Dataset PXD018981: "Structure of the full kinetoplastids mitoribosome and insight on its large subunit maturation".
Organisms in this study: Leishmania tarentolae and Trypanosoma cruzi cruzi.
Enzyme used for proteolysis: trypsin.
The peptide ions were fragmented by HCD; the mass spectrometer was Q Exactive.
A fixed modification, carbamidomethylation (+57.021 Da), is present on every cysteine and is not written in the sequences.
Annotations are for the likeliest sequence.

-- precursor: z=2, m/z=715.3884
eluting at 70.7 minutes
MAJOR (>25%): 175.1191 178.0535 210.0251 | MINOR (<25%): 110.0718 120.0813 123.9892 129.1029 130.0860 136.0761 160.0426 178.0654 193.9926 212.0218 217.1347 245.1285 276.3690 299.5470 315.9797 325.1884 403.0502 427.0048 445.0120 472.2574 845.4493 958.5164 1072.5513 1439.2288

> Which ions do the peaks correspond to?
175.12 y(1), 845.45 y(6), 958.52 y(7), 1072.55 y(8), 245.13 b(2), 472.26 b(4), 217.13 a(2), 325.19 int PLN, 110.07 imm H, 120.08 imm F, 136.08 imm Y

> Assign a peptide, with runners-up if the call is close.
FPLNLYKQNHR (99%)

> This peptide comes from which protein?
Uncharacterized protein (LtaPh_3642500, A0A640KVA3, Leishmania tarentolae), residues 111 to 121.

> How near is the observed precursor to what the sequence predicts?
That is an error of -0.3 ppm, since the calculated m/z is 715.3886.

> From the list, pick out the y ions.
y1, y6, y7 and y8.

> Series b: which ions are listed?
b2 and b4.